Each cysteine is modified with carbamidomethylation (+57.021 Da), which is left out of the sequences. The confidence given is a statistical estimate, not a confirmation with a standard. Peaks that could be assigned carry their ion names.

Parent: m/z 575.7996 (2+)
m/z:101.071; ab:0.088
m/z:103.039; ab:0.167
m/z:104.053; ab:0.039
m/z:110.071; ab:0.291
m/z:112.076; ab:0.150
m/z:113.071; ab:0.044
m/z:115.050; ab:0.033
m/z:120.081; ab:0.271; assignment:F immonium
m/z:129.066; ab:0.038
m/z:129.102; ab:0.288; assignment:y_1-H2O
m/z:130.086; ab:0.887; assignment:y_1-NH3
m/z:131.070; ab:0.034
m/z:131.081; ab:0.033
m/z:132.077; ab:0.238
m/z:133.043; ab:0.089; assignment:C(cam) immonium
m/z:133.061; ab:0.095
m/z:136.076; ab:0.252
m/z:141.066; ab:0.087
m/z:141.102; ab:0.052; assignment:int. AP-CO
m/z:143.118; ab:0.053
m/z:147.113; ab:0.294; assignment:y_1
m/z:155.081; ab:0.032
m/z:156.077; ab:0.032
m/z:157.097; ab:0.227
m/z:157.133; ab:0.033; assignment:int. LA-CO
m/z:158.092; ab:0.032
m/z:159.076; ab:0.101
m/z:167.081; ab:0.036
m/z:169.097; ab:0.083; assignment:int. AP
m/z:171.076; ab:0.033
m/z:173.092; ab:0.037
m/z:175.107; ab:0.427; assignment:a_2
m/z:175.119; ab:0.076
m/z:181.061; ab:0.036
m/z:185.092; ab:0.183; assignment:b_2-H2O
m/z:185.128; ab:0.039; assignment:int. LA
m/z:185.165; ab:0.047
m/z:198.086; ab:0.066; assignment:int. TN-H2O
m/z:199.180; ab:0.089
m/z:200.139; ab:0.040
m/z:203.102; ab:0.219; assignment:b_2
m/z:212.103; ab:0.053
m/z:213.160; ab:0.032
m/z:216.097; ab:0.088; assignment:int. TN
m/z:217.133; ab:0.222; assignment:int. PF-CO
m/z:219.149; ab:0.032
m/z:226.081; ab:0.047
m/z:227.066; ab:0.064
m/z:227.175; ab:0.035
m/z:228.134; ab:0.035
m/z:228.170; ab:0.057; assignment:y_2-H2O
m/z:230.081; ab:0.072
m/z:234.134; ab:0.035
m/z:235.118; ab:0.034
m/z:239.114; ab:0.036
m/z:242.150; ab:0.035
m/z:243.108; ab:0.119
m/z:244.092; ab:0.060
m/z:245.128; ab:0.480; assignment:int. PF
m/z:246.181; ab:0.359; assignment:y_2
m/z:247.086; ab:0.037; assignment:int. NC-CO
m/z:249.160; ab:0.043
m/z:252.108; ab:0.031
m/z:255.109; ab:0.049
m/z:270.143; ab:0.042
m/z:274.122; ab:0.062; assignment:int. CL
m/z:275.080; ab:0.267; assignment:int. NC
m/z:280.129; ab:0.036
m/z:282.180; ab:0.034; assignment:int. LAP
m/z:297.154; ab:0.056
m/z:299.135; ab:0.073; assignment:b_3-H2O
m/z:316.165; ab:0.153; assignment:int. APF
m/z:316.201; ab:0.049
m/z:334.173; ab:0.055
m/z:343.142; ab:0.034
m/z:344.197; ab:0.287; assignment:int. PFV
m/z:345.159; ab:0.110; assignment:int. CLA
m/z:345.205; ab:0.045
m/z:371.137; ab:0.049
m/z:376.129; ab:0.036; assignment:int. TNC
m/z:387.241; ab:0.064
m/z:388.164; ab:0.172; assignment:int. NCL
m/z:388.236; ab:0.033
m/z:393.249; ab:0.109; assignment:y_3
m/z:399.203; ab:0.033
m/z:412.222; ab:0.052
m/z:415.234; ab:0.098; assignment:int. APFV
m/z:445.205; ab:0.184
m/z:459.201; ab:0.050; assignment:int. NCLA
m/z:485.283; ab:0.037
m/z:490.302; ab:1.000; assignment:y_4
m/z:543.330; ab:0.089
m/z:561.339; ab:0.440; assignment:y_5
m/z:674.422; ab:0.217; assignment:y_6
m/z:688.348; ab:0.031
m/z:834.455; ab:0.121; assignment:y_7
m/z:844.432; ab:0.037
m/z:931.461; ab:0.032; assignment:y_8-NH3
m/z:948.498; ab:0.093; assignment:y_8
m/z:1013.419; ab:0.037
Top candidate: TTNCLAPFVK
Conf.: firm
Molecular formula: C51H83N13O15S; Precursor error: -0.5 ppm; Explained intensity: 64%; Backbone bonds with an ion: 8 of 9; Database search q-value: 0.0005; Observed mass: 1149.585 Da; Stretches of unproven order: none

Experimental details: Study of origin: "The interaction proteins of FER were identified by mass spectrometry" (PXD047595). Material from Arabidopsis thaliana was analysed. Conditions of this sample: genotype: FER-GFP transgenic; treatment: FER-GFP pull-down. The digesting enzyme was trypsin. Precursors were fragmented using HCD; instrument: Q Exactive Plus.